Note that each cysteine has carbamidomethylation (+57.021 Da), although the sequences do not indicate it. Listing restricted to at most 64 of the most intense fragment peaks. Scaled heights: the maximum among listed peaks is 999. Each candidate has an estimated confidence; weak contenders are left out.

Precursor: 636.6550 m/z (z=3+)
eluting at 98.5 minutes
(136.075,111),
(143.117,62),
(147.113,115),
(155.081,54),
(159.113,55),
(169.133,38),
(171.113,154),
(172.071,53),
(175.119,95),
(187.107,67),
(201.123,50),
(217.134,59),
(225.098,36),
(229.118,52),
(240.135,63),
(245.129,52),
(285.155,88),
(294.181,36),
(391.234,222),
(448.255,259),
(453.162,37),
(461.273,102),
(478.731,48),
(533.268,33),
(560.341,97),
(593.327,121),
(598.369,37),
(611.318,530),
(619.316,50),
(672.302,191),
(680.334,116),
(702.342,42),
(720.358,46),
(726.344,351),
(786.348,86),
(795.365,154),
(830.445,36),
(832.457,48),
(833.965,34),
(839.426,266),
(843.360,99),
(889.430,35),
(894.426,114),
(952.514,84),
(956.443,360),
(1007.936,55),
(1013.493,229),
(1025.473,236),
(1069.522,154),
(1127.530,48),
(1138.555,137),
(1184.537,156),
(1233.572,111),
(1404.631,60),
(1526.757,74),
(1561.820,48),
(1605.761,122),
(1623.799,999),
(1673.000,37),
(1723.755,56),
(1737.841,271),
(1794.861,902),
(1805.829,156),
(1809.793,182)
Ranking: {"LGNPSRSEDILDYGPFK": 0.99}
PTMs: none; Molecular formula: C85H130N22O28; Monoisotopic mass: 1906.9425 Da; Error: +0.4 ppm; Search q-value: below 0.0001; Protein match: Dolichyl-diphosphooligosaccharide--protein glycosyltransferase subunit 1 (Rpn1, P07153); Protein's organism: Rattus norvegicus; Order not fixed by the main ion series: R6-D9
Ion assignments: 136.075 (imm(Y)), 143.117 (a2), 147.113 (y1), 155.081 (int(GP)), 171.113 (b2), 172.071 (int(GN)), 201.123 (int(DI-CO)), 217.134 (int(PF-CO)), 229.118 (int(DI)), 245.129 (int(PF)), 285.155 (b3), 294.181 (y2), 391.234 (y3), 448.255 (y4), 611.318 (y5), 720.358 (y12++), 726.344 (y6), 839.426 (y7), 889.430 (y16-NH3++), 952.514 (y8), 956.443 (b9), 1069.522 (b10), 1526.757 (y13), 1623.799 (y14), 1737.841 (y15), 1794.861 (y16)
Likely co-fragmented peptide: VSDNMSHLMVDFTQER [z=3] - 175.119 (y1), 187.107 (b2), 533.268 (y4), 680.334 (y5), 795.365 (y6), 894.426 (y7), 1025.473 (y8), 1138.555 (y9), 1809.793 (y15)

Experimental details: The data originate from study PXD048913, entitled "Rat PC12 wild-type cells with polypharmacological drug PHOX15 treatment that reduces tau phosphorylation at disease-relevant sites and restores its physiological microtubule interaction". Sample: Rattus norvegicus. Cleaved with trypsin. Tandem mass spectra were obtained on Q Exactive.